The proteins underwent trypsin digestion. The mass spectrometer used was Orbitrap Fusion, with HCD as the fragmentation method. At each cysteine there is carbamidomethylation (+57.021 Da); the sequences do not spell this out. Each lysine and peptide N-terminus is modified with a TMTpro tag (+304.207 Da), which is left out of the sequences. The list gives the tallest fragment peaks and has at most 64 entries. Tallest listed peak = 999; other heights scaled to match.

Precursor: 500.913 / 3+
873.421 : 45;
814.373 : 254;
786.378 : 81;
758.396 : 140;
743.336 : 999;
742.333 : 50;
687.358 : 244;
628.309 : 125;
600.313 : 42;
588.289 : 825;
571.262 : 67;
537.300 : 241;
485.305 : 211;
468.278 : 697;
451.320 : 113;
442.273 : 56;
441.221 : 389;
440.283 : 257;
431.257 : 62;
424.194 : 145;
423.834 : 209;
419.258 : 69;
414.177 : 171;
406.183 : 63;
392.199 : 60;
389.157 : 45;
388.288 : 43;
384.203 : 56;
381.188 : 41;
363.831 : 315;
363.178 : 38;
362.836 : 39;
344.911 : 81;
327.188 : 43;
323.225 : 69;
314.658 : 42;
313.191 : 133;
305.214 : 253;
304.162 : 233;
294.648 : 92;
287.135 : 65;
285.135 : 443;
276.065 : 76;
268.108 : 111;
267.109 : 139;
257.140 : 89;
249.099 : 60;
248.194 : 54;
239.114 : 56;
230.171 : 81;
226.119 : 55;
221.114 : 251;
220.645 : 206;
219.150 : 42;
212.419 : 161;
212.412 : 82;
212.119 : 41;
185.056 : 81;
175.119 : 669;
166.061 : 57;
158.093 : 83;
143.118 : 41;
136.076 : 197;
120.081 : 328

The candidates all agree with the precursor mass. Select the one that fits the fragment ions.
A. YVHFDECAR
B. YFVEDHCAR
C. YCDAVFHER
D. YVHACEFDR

C fits best.

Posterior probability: 99%
What each peak is: [(120.08, "imm(F)"), (136.08, "imm(Y)"), (158.09, "y1-17"), (175.12, "y1"), (221.11, "y3^2"), (239.11, "internal HE-28"), (249.10, "internal HE-18"), (257.14, "internal FH-28"), (267.11, "internal HE"), (276.07, "internal CD"), (285.14, "internal FH"), (287.14, "y2-17"), (294.65, "y4^2"), (304.16, "y2"), (305.21, "whole tag"), (384.20, "internal VFH"), (414.18, "internal FHE"), (424.19, "y3-17"), (440.28, "a1"), (441.22, "y3"), (468.28, "b1"), (571.26, "y4-17"), (588.29, "y4"), (600.31, "a2"), (628.31, "b2"), (687.36, "y5"), (743.34, "b3"), (758.40, "y6"), (786.38, "a4"), (814.37, "b4"), (873.42, "y7")]